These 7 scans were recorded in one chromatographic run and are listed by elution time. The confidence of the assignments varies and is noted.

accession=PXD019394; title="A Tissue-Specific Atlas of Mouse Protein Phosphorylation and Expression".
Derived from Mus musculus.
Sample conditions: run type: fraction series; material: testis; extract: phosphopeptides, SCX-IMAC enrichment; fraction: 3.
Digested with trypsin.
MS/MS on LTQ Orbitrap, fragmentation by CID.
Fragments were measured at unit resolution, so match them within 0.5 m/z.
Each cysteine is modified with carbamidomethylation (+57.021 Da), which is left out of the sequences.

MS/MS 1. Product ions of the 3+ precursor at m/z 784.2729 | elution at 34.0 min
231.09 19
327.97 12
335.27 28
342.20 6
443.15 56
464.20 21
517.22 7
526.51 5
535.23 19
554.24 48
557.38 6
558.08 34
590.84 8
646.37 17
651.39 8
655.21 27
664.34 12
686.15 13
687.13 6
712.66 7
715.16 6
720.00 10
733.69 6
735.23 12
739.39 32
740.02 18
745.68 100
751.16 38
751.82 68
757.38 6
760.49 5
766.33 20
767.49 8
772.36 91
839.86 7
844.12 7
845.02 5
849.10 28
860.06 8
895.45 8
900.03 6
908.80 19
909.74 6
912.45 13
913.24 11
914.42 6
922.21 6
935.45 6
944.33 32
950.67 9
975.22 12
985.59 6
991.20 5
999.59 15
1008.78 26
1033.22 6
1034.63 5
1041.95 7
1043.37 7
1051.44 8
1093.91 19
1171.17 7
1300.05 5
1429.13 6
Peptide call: S[+79.9663]DNEEEEEEEEEEEAESTK - very strong
Assigned peaks: 231.09: y2-NH3, 335.27: y3, 464.20: y4, 526.51: y9++, 535.23: y5, 557.38: b5-H3PO4, 590.84: y10++, 646.37: y6-H2O or y11-H2O++, 655.21: b5, 664.34: y6, 686.15: b6-H3PO4, 687.13: b6-H3PO4 iso1, 715.16: b11++, 720.00: y12++, 751.82: parent-H3PO4+++, 766.33: b6-H2O, 767.49: b6-H2O iso1, 839.86: y14-H2O++, 849.10: y14++, 860.06: b14-H3PO4++, 895.45: b15-H3PO4++, 900.03: b14-H2O++, 908.80: b14++, 935.45: b15-H2O++, 944.33: b15++ or b8-H3PO4, 1008.78: b16++, 1043.37: b17-H2O++, 1051.44: y9, 1093.91: b18-H2O++, 1171.17: b9

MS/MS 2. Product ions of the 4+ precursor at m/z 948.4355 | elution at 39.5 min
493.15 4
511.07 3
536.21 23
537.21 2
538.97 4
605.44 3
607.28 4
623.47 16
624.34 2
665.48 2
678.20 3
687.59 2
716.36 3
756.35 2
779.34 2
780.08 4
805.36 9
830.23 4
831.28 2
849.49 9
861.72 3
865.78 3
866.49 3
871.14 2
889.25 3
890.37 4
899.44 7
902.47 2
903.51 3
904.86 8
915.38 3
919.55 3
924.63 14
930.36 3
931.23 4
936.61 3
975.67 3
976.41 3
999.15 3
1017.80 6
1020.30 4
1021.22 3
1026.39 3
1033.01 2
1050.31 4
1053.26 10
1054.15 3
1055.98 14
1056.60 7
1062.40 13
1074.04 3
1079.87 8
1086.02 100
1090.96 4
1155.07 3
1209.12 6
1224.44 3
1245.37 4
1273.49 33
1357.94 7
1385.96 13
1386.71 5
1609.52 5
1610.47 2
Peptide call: ASGDPGAGGAS[+79.9663]PRAS[+79.9663]PLPPPPPPPGAEPAGPGSTAAPEYK - weak or AS[+79.9663]GDPGAGGAS[+79.9663]PRASPLPPPPPPPGAEPAGPGSTAAPEYK - very weak or AS[+79.9663]GDPGAGGASPRAS[+79.9663]PLPPPPPPPGAEPAGPGSTAAPEYK - very weak
Assigned peaks for the first candidate: 536.21: y4, 537.21: y4 iso1, 607.28: y5, 623.47: y13++, 678.20: y6, 756.35: b17-H3PO4++, 779.34: y7, 866.49: y8, 999.15: b22-H3PO4++, 1209.12: b26++, 1224.44: b27-H3PO4++, 1273.49: b27++, 1385.96: b30++ or b31-H3PO4++, 1609.52: b17, 1610.47: b17 iso1

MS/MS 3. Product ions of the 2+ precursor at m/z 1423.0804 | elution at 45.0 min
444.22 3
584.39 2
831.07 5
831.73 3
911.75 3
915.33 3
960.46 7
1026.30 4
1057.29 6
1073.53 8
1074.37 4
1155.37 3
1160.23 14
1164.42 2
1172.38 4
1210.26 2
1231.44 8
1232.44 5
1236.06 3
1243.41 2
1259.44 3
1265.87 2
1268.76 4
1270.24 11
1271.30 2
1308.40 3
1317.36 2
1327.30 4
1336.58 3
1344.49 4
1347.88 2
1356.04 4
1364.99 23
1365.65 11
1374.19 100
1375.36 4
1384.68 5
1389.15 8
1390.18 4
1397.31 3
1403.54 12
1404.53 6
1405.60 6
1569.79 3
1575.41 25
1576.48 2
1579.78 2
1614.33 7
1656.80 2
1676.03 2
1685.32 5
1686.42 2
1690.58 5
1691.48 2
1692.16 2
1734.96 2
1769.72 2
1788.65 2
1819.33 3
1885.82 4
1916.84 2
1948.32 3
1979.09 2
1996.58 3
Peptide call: NPYLLS[+79.9663]EEEDGDGDASIENSDAEAPK - very strong
Assigned peaks: 444.22: y4, 831.07: y8, 960.46: y9, 1026.30: b8, 1057.29: b9-H3PO4, 1155.37: b9, 1160.23: y11, 1172.38: b10-H3PO4, 1231.44: y12, 1232.44: y12 iso1, 1236.06: y23++, 1270.24: b10, 1271.30: b10 iso1, 1327.30: b11, 1344.49: b12-H3PO4, 1365.65: y25++, 1374.19: parent-H3PO4++, 1403.54: y14, 1404.53: y14 iso1, 1575.41: y16, 1576.48: y16 iso1, 1614.33: b14, 1685.32: b15, 1686.42: b15 iso1, 1690.58: y17, 1691.48: y17 iso1, 1916.84: b18-H3PO4, 1996.58: b18-H2O

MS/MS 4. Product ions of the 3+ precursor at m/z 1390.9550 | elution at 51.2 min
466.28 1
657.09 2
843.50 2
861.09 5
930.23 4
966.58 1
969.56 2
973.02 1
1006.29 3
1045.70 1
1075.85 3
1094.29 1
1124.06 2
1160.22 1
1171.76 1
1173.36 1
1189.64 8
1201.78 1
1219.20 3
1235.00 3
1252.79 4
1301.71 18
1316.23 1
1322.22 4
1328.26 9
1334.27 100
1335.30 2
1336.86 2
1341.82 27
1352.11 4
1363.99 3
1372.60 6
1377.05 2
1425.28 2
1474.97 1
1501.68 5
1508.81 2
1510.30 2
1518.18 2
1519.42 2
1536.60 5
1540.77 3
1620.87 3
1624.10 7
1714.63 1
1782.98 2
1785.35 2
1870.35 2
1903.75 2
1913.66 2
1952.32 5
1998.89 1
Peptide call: VAPPPPALT[+79.9663]PDSQTVDSSCKT[+79.9663]PEVSFLPEEASEDTGVR - weak or VAPPPPALT[+79.9663]PDSQTVDSS[+79.9663]CKTPEVSFLPEEASEDTGVR - very weak or VAPPPPALT[+79.9663]PDSQTVDS[+79.9663]SCKTPEVSFLPEEASEDTGVR - very weak or VAPPPPALT[+79.9663]PDSQTVDSSCKTPEVSFLPEEAS[+79.9663]EDTGVR - very weak
Assigned peaks for the first candidate: 1189.64: y11, 1301.71: y23-H2O++ or y36-H3PO4+++, 1328.26: y36-H2O+++, 1334.27: y36+++, 1536.60: y14, 1624.10: y29++

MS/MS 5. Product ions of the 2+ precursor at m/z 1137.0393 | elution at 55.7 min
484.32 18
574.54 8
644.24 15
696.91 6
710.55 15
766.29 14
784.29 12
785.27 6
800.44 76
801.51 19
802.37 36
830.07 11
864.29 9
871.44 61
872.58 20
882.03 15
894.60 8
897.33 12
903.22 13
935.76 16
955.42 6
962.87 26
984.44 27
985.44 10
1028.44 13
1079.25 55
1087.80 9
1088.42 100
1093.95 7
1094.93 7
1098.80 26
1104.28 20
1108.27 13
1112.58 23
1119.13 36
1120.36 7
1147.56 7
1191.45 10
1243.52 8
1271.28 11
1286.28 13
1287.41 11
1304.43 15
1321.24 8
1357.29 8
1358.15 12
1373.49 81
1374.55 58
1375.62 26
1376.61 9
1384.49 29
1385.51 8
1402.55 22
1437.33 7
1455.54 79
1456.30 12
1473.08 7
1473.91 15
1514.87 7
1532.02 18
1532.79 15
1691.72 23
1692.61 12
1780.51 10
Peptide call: T[+79.9663]WTLCGTPEYLAPEVIQSK - weak or TWT[+79.9663]LCGTPEYLAPEVIQSK - very weak
Assigned peaks for the first candidate: 484.32: b4-H3PO4, 574.54: y10++ or y5, 644.24: b5-H3PO4, 766.29: y14++, 800.44: y7, 801.51: y7 iso1, 802.37: b7-H3PO4, 871.44: y8, 872.58: y8 iso1, 903.22: y16++, 984.44: y9, 985.44: y9 iso1, 1028.44: b9-H3PO4, 1088.42: parent-H3PO4++, 1108.27: b9-H2O, 1147.56: y10, 1191.45: b10-H3PO4, 1304.43: b11-H3PO4, 1373.49: y12, 1374.55: y12 iso1, 1384.49: b11-H2O, 1385.51: b11-H2O iso1, 1402.55: b11, 1455.54: b12-H2O, 1514.87: y14-NH3, 1691.72: y15, 1692.61: y15 iso1

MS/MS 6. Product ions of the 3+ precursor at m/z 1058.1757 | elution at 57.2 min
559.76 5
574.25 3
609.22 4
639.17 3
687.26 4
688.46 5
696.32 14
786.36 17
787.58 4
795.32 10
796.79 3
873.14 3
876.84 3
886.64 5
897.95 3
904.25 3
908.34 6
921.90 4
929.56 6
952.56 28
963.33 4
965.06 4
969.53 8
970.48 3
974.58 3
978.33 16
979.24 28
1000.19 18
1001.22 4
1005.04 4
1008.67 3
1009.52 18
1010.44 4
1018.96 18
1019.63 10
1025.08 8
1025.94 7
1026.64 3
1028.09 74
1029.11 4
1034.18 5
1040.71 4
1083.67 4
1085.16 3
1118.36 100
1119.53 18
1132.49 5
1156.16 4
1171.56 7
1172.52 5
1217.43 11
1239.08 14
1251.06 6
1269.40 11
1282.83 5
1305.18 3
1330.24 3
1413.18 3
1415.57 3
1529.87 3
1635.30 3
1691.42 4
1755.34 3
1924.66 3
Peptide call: S[+79.9663]VSEINSDDELPGKGYALVPIIVSPST[+79.9663]PK - very weak or SVS[+79.9663]EINSDDELPGKGYALVPIIVSPST[+79.9663]PK - very weak or S[+79.9663]VSEINSDDELPGKGYALVPIIVSPS[+79.9663]TPK - very weak or S[+79.9663]VSEINSDDELPGKGYALVPIIVS[+79.9663]PSTPK - very weak
Assigned peaks for the first candidate: 559.76: y10++, 609.22: y5, 696.32: y6, 795.32: y7, 873.14: b17-H3PO4++, 904.25: y17++, 908.34: y8, 921.90: b17++, 929.56: b18-H3PO4++, 952.56: y18++, 969.53: b18-H2O++ or y27+++, 978.33: b18++, 979.24: b19-H3PO4++, 1000.19: y19-H2O++, 1009.52: y19++, 1018.96: b19-H2O++, 1028.09: b19++, 1118.36: y10, 1156.16: b10, 1171.56: b11-H3PO4, 1172.52: b11-H3PO4 iso1, 1217.43: y11, 1239.08: b23++, 1269.40: b11

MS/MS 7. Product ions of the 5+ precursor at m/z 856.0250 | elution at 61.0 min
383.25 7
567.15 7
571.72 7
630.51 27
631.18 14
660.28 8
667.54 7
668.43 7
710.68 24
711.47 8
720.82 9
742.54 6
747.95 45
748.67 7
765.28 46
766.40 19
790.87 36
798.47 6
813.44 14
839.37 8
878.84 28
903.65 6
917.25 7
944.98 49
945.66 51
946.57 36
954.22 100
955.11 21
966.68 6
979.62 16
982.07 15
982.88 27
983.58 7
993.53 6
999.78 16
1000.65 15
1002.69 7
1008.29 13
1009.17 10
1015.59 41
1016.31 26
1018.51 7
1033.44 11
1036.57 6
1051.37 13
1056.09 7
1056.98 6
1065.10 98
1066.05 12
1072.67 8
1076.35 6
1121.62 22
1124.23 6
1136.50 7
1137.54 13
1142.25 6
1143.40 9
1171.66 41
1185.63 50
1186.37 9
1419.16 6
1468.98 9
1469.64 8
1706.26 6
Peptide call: SQS[+79.9663]PS[+79.9663]PPPLPEDLEKAPVVLQPEQIVSEEETPPPLLTK - weak or S[+79.9663]QS[+79.9663]PSPPPLPEDLEKAPVVLQPEQIVSEEETPPPLLTK - very weak or S[+79.9663]QSPS[+79.9663]PPPLPEDLEKAPVVLQPEQIVSEEETPPPLLTK - very weak
Assigned peaks for the first candidate: 668.43: y6, 720.82: y13++, 765.28: y7, 766.40: y7 iso1, 954.22: y17++, 966.68: b18-H3PO4++, 1015.59: b18++, 1016.31: b19-H3PO4++, 1033.44: b9-H2O, 1051.37: b9, 1056.09: b19-H2O++, 1065.10: b19++, 1072.67: b20-H3PO4++, 1121.62: b20++, 1124.23: y20++, 1136.50: b21-H3PO4++, 1185.63: b21++, 1419.16: b25++, 1468.98: b26++